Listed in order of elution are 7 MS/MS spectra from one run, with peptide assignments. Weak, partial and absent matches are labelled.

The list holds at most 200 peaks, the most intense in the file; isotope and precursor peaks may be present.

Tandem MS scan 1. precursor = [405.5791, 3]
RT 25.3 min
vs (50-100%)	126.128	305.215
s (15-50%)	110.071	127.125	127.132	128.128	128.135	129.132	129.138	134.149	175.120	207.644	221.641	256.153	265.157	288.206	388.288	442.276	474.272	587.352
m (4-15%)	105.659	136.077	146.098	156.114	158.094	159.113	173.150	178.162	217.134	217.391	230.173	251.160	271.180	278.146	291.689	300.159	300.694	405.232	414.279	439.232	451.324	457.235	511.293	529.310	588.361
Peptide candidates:
* (+304.21)-HSVIGELR (highly likely)
Annotation: immonium H (110.071), reporter ion (126.128), reporter ion (127.125), reporter ion (127.132), reporter ion (128.128), reporter ion (128.135), reporter ion (129.132), reporter ion (129.138), reporter ion (134.149), y1-NH3 (158.094), y1 (175.120), b1++ (221.641), b2-H2O++ (256.153), b2++ (265.157), y2-NH3 (271.180), y2 (288.206), IGE internal (300.159), tag ion (305.215), a1 (414.279), b1 (442.276), y4-NH3 (457.235), y4 (474.272), b2-H2O (511.293), b2 (529.310), y5 (587.352), y5 M+1 (588.361)

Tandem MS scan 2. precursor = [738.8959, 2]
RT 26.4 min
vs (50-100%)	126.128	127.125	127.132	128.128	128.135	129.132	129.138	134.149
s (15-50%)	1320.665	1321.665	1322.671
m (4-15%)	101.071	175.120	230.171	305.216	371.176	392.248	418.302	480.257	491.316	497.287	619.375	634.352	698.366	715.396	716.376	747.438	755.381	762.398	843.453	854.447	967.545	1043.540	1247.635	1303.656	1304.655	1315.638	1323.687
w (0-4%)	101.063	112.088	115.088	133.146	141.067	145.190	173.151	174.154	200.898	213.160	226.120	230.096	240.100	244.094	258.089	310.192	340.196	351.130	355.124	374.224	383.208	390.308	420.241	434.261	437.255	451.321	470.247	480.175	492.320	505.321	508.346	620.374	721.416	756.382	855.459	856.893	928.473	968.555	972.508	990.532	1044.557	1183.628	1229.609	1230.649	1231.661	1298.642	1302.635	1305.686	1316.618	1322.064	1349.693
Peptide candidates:
* (+304.21)-EAEQPC(+57.02)LVAR (more likely than not)
Annotation: immonium Q (101.071), immonium R-NH3 (112.088), reporter ion (126.128), reporter ion (127.125), reporter ion (127.132), reporter ion (128.128), reporter ion (128.135), reporter ion (129.132), reporter ion (129.138), reporter ion (133.146), reporter ion (134.149), y1 (175.120), tag ion (305.216), b1 (434.261), y6-NH3 (698.366), y6 (715.396), b4 (762.398), y7 (843.453), y8 (972.508), y9 (1043.540)
Another precursor seems to contribute: (+304.21)-SVQQQDQELVGSNPPQR (3+, m/z 738.72): b2 (491.316), y4 (497.287), b3 (619.375), b4 (747.438), y7 (755.381), y8 (854.447)

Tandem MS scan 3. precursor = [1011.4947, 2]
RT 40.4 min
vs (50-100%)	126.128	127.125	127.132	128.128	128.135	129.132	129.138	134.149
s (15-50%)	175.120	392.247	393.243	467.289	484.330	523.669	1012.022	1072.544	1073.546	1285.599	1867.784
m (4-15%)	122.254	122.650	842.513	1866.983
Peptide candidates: no peptide assigned

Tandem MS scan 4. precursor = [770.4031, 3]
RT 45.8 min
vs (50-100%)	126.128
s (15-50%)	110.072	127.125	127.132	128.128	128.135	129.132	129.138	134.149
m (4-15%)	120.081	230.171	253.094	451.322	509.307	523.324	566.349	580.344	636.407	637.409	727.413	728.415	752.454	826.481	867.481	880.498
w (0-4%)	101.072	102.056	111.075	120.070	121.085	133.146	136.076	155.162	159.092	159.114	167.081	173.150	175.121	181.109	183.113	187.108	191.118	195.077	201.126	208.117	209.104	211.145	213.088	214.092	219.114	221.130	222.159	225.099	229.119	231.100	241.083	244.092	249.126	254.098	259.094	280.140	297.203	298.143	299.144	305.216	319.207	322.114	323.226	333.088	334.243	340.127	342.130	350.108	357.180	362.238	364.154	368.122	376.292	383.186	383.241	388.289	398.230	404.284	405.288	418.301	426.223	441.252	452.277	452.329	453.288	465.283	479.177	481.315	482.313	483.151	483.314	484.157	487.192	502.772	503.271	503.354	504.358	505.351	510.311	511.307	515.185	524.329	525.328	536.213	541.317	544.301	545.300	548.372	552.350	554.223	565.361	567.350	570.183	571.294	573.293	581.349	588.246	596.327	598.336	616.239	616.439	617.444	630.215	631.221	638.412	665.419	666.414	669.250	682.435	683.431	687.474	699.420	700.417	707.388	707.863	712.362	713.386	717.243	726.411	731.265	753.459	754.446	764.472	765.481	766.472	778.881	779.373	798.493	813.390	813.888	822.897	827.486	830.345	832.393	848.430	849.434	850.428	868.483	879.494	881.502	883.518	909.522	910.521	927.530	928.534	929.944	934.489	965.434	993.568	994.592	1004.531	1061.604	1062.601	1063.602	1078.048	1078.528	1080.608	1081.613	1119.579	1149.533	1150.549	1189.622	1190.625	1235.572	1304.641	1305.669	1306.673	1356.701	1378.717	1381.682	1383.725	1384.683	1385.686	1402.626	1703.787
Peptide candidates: no reliable match
A peptide near this m/z would explain some peaks: (+304.21)-GFAFVTFDDHDSVDK(+304.21) (3+, m/z 770.07): y1 (451.322), b2 (509.307), y2 (566.349), b3 (580.344), y3 (665.419), b4 (727.413), b5 (826.481), b6 (927.530), y6 (1004.531), b8 (1189.622), b9 (1304.641)

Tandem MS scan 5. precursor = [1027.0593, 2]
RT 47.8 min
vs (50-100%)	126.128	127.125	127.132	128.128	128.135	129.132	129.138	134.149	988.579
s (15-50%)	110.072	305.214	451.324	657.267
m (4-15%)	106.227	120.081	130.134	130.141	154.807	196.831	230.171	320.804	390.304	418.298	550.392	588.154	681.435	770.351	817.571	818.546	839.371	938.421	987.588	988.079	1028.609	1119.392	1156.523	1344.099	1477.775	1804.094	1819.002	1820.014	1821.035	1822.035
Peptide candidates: no peptide assigned

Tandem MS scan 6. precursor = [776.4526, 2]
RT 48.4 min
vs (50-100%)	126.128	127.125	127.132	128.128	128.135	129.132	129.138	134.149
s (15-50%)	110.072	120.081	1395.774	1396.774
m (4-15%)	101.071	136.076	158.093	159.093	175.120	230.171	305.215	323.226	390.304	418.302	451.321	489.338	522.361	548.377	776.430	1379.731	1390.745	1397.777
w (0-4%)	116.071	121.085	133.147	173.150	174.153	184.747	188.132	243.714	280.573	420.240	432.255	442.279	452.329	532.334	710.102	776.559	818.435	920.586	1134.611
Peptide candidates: not identified

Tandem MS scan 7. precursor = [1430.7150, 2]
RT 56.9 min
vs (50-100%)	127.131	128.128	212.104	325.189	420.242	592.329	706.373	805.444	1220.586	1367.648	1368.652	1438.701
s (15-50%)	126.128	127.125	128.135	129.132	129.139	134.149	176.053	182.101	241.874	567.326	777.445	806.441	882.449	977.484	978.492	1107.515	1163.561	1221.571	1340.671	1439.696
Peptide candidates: unknown

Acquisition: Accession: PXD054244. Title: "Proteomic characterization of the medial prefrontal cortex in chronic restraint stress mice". Sample: Mus musculus. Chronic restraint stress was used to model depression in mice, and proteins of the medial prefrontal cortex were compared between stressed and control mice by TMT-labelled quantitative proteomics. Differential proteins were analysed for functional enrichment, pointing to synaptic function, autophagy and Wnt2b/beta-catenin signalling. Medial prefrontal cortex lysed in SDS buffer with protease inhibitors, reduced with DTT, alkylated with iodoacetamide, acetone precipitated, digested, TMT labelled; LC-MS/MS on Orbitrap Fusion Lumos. Recorded for this sample: material: medial prefrontal cortex. Protease: trypsin. The experiment used Orbitrap Fusion Lumos as its mass spectrometer.